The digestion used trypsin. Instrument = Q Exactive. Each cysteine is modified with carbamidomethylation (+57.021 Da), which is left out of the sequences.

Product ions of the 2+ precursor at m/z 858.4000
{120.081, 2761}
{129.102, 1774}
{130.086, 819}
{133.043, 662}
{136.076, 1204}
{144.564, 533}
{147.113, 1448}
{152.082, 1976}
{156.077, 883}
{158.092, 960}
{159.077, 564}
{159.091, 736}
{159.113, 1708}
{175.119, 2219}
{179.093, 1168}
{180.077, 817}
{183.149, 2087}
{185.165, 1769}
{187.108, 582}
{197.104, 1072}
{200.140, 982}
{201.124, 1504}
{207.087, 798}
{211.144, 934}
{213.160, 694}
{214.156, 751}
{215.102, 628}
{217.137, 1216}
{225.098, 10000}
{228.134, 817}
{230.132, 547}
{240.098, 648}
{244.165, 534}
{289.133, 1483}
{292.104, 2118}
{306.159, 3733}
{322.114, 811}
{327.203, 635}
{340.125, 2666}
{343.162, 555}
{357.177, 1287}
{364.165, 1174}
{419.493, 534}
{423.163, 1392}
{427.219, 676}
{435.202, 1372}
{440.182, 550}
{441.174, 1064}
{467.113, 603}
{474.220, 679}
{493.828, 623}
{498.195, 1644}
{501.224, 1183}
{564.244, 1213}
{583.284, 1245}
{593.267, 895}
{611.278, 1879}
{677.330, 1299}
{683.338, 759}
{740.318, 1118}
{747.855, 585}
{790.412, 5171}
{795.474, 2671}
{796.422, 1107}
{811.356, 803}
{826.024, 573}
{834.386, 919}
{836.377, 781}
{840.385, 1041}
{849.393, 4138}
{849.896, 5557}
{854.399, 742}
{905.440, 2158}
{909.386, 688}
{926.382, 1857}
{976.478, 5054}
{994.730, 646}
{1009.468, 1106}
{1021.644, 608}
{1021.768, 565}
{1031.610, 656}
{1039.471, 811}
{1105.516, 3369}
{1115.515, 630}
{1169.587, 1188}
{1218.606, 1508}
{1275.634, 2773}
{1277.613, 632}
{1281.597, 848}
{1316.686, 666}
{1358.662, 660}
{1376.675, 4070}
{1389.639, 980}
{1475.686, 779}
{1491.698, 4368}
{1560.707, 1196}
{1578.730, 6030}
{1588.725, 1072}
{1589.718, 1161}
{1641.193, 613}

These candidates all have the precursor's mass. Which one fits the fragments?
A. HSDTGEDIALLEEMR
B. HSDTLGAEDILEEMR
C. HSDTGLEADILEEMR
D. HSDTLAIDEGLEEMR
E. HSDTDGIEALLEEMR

Option C. The b and y ion matches total 18 for A, 20 for B, 24 for C, 14 for D and 16 for E.

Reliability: 99%
What each peak is: 158.092: y1-NH3, 159.077: int TG, 175.119: y1, 197.104: a2, 207.087: b2-H2O, 225.098: b2, 289.133: y2-NH3, 306.159: y2, 322.114: b3-H2O, 340.125: b3, 423.163: b4-H2O, 435.202: y3, 441.174: b4, 498.195: b5, 564.244: y4, 583.284: a6, 593.267: b6-H2O, 611.278: b6, 677.330: y5, 740.318: b7, 790.412: y6, 811.356: b8, 849.393: precursor-H2O++, 849.896: precursor-H2O++ 13C, 905.440: y7, 926.382: b9, 976.478: y8, 1039.471: b10, 1105.516: y9, 1218.606: y10, 1275.634: y11, 1281.597: b12, 1358.662: y12-H2O, 1376.675: y12, 1491.698: y13, 1560.707: y14-H2O, 1578.730: y14